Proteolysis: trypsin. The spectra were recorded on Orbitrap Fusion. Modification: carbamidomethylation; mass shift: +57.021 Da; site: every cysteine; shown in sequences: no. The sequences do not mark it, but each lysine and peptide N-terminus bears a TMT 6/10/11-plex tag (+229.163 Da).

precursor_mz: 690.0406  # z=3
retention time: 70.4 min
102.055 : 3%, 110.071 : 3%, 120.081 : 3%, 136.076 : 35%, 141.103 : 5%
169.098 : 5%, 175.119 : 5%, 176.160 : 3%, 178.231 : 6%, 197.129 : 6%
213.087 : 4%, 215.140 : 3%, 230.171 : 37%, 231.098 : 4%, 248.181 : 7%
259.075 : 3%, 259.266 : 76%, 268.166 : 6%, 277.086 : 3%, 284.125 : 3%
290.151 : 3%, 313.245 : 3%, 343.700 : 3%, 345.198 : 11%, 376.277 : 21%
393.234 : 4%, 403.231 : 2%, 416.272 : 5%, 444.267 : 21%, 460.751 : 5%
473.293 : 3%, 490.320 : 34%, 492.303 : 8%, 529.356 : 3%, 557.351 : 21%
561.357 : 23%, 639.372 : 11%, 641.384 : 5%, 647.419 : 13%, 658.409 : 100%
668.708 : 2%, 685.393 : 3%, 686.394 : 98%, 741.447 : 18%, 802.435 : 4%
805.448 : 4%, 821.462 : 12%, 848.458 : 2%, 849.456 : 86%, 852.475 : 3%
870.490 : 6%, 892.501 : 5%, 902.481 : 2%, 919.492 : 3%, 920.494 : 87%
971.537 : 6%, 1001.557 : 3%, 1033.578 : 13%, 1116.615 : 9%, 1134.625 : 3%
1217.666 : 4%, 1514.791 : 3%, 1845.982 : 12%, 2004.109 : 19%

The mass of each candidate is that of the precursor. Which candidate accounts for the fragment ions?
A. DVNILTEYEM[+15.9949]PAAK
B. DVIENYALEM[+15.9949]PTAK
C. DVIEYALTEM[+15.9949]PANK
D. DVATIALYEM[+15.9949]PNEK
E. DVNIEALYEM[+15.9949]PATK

C; DVIEYALTEM[+15.9949]PANK. Tally of matched b and y ions: 3 for A, 5 for B, 14 for C, 3 for D and 3 for E.

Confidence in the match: 0.99
Ions assigned:
y4: 658.409
b4: 686.394
b6: 920.494
b5: 849.456
tag ion: 230.171
imm(Y): 136.076
y2: 490.320
y3: 561.357
b2: 444.267
b3: 557.351
y1: 376.277
y5-64: 741.447
b7: 1033.578
a5: 821.462
b1: 345.198
b8-18: 1116.615
y6-64: 870.490
LT-18 internal: 197.129
y7-64: 971.537
a2: 416.272
a6: 892.501
y4-17: 641.384
PA internal: 169.098
PA-28 internal: 141.103
y5: 805.448
TE-18 internal: 213.087
TE internal: 231.098
imm(E): 102.055
a3: 529.356
y2-17: 473.293
b8: 1134.625
EM[+15.9949] internal: 277.086
LT internal: 215.140
b12-64: 1514.791
EM[+15.9949]-18 internal: 259.075
y5^2+: 403.231
b6-18: 902.481
parent-64^3+: 668.708